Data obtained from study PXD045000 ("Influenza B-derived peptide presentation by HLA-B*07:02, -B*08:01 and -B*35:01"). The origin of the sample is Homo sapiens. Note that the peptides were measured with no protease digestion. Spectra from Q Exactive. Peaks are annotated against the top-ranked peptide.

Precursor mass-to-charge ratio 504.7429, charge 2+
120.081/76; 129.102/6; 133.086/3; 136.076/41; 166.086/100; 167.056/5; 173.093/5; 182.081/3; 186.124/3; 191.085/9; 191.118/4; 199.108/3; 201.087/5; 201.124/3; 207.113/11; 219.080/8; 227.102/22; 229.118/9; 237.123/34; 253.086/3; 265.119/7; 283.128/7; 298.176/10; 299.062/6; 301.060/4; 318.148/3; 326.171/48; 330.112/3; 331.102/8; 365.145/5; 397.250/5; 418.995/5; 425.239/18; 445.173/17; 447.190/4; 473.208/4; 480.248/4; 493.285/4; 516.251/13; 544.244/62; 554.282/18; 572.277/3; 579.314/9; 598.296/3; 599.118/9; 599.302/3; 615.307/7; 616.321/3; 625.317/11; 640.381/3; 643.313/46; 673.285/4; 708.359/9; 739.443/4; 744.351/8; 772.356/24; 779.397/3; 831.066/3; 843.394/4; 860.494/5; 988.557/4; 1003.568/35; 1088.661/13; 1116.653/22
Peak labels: y1 at 166.086; y2 at 237.123; b2 at 219.080; b4 at 445.173; b5 at 544.244; b6 at 643.313; b7 at 772.356; b8 at 843.394; b5-CH4SO at 480.248; b6-CH4SO at 579.314; b7-CH4SO at 708.359; b8-CH4SO at 779.397; a2 at 191.085; a5 at 516.251; int EA-CO at 173.093; int PE-CO at 199.108; int EA at 201.087; int EV-CO at 201.124; int PE at 227.102; int EV at 229.118; int PEV at 326.171; int PEVV at 425.239; int PEVVE at 554.282; int PEVVEA at 625.317; immonium F at 120.081
Candidates, best first:
1. M[Oxidation]APEVVEAF, probability 99%
PTMs: oxidation on M1; Elemental formula: C45H69N9O15S; Calculated monoisotopic mass: 1007.4634 Da; Backbone bonds with an ion: 6 of 8; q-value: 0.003; From protein: MAP kinase-interacting serine/threonine-protein kinase 2 (MKNK2, Q9HBH9); Residues: 257-265; Species: Homo sapiens; Order not shown by the fragments: M1-A2, P3-E4